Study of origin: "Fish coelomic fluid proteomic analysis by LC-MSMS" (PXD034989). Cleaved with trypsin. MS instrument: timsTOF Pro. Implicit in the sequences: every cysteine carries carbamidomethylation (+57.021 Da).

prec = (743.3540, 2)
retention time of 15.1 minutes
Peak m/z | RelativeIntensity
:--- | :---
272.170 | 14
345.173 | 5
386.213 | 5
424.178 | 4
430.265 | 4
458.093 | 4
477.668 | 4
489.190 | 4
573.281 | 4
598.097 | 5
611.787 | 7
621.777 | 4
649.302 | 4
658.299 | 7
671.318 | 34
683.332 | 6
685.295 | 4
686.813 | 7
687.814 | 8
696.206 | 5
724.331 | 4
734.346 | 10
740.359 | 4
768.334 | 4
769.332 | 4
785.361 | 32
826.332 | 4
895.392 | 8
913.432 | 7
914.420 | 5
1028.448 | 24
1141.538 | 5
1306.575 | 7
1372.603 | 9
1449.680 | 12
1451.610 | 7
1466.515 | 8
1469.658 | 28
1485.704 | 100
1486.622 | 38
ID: IGSSLDQNGNNNPR
Confidence: high
Theoretical neutral mass: 1484.6968 Da
Precursor error: -2.2 ppm
Intensity explained: 60%
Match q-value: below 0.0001
Protein: Fucolectin-3-like (LOC113115883, A0A6P6R356)
Position in protein: 256-269
Order taken from the database: G9-N11, P13-R14
Ions assigned: 1485.70 -> parent; 671.32 -> y6; 785.36 -> y7; 1028.45 -> y9; 272.17 -> y2; 734.35 -> parent-H2O²⁺; 1372.60 -> y13; 658.30 -> y12²⁺; 913.43 -> y8; 686.81 -> y13²⁺; 683.33 -> b7-H2O; 345.17 -> b4; 386.21 -> y3; 1141.54 -> y10; 573.28 -> b6; 768.33 -> y7-NH3; 649.30 -> y12-H2O²⁺